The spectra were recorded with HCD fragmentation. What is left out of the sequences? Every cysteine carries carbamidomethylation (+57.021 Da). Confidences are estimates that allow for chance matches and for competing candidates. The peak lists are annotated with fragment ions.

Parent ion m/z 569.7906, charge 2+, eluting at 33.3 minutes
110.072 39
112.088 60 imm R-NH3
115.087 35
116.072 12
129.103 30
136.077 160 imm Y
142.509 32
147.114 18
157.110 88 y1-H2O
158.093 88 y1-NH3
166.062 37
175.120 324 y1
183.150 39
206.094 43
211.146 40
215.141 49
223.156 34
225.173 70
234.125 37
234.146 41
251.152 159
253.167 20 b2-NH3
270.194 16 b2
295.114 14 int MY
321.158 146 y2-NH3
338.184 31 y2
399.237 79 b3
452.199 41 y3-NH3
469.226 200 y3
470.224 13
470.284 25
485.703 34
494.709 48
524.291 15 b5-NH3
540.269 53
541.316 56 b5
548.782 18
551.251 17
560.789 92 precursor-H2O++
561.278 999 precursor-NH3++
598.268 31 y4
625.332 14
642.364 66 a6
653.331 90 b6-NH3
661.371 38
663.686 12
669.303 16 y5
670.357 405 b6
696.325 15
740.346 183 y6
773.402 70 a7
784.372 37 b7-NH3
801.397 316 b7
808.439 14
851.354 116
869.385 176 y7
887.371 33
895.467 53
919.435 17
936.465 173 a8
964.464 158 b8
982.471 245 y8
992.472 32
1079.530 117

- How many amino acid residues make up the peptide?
  Number of residues: 9.

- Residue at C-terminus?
  Arginine (R)

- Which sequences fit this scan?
  RLEAAEMYR - 99%

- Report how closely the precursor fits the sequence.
  m/z (calc) = 569.7873; error = +5.8 ppm.

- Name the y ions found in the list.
  y1, y2, y3, y4, y5, y6, y7 and y8.

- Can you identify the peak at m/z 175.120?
  The peak at m/z 175.120 is assigned to y1, which represents the last residue (R), charge 1+.